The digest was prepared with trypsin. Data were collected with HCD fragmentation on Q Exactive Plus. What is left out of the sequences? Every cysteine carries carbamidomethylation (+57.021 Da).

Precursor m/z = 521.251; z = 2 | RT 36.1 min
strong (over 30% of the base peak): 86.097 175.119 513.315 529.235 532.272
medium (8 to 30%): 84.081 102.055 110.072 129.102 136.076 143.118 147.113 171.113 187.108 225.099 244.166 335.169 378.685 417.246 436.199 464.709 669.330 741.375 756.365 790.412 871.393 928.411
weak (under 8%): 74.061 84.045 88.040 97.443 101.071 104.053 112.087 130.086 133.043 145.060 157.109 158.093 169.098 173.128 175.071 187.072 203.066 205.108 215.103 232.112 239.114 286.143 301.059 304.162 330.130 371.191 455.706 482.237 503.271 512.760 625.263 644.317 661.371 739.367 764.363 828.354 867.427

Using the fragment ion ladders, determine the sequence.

The precursor, m/z 521.251 with charge state 2+, has neutral mass 1040.487 Da.

y series read C-terminus first; origin at water plus a proton (19.018):
y1 175.119: +156.101 = R
y2 304.162: +129.043 = a gap consistent with E
y3 417.246: +113.084 = L/I
y4 532.272: +115.026 = D
y5 669.330: +137.058 = H
y6 756.365: +87.035 = S
y7 871.393: +115.028 = D
y8 928.411: +57.018 = G
Remaining mass between the last y ion and MH+: 113.08 = L/I

b ladder from the N-terminus, baseline proton = 1.007:
b2 171.113: +170.106 = tentatively A + V, or G + L/I, order unknown
b3 286.143: +115.030 = D
b? 625.263: +339.120 = a stretch that the mass alone does not identify
What remains between the final b ion and the whole peptide (MH+, less water)? 398.22 = a stretch that the mass alone does not identify

Result: LGDSHDL(129.043 Da)R, incomplete where a mass is shown. L is written for L/I.

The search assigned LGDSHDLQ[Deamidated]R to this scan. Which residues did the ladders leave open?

Q[Deamidated] weighs 129.043, for the gap of 129.043.
Its calculated mass is 1040.489 Da, and the precursor gives 1040.487.

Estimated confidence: 0.99
Fragment annotation: 86.097: imm. L/I, 175.119: y1, 532.272: y4, 464.709: y8^2+, 110.072: imm. H, 928.411: y8, 756.365: y6, 417.246: y3, 669.330: y5, 335.169: y5^2+, 171.113: b2, 378.685: y6^2+, 871.393: y7, 225.099: internal SH, 436.199: y7^2+, 143.118: a2, 286.143: b3, 455.706: y8-18^2+, 625.263: b6, 304.162: y2, 88.040: imm. D, 112.087: imm. R-17, 158.093: y1-17, 203.066: internal DS, 157.109: y1-18, 175.071: internal DS-28